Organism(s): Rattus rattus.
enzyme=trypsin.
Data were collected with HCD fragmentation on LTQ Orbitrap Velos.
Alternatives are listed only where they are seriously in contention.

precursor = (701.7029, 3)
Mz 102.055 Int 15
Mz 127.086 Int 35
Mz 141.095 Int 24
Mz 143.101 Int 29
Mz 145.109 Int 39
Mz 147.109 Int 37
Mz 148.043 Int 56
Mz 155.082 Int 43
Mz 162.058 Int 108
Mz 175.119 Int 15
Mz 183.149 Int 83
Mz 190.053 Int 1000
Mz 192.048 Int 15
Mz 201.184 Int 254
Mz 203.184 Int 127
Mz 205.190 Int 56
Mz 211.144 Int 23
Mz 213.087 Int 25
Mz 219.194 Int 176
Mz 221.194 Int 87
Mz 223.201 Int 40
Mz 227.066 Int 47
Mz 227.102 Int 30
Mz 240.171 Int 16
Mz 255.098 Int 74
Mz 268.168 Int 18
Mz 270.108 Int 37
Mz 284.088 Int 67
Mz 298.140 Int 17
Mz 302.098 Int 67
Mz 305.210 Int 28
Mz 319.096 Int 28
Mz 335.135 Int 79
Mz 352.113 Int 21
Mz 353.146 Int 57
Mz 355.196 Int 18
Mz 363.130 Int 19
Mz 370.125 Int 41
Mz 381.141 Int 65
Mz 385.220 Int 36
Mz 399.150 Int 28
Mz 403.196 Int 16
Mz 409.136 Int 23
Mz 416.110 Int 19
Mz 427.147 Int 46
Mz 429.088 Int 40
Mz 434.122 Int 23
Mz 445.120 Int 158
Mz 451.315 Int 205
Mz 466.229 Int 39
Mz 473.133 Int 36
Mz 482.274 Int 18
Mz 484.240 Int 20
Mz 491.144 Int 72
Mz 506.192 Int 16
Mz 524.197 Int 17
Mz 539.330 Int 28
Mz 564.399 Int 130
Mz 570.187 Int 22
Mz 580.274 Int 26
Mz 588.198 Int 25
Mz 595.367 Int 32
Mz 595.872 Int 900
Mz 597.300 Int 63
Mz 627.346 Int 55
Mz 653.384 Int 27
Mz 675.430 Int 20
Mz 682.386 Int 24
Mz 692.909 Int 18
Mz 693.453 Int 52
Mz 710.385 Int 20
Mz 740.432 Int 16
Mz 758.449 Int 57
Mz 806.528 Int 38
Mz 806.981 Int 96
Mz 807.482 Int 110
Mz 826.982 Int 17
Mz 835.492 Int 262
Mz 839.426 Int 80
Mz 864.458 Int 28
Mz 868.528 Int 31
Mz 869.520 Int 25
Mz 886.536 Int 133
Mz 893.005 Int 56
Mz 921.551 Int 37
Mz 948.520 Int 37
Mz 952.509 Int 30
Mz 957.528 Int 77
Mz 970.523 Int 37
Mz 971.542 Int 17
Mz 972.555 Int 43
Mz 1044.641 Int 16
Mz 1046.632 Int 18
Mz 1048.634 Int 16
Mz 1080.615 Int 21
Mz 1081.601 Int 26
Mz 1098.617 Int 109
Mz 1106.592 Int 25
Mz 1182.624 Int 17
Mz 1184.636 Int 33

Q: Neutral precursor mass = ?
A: The calculation (m/z − 1.00728) × 3 returns 2102.087 Da.

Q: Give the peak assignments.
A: 451.315 (y1), 564.399 (y2), 693.453 (y3), 806.528 (y4), 921.551 (y5), 539.330 (y6^2+), 595.872 (y7^2+), 653.384 (y8^2+), 758.449 (y10^2+), 806.981 (y11^2+), 835.492 (y12^2+), 893.005 (y13^2+), 957.528 (y14^2+), 190.053 (b1), 319.096 (b2), 434.122 (b3), 491.144 (b4), 588.198 (b5), 675.430 (y3-H2O), 692.909 (y9-H2O^2+), 826.982 (y12-NH3^2+), 948.520 (y14-H2O^2+), 255.098 (b2-CH4SO), 370.125 (b3-CH4SO), 416.110 (b3-H2O), 427.147 (b4-CH4SO), 473.133 (b4-H2O), 524.197 (b5-CH4SO), 570.187 (b5-H2O), 162.058 (a1), 127.086 (internal GP-CO), 155.082 (internal GP), 183.149 (internal PL-CO), 211.144 (internal PL), 213.087 (internal PD), 268.168 (internal GPL), 270.108 (internal DGP), 284.088 (internal EDG-H2O), 302.098 (internal EDG), 385.220 (internal DLR), 399.150 (internal EDGP), 482.274 (internal PDLR), 597.300 (internal PDLRD), 710.385 (internal PDLRDI), 102.055 (immonium E), 305.210 (tag ion), 807.482 (y11^2+ M+1)

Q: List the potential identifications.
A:
* [Acetyl]-M[Oxidation]EDGPLPDLRDIELK[iTRAQ8plex] (confidence 99%)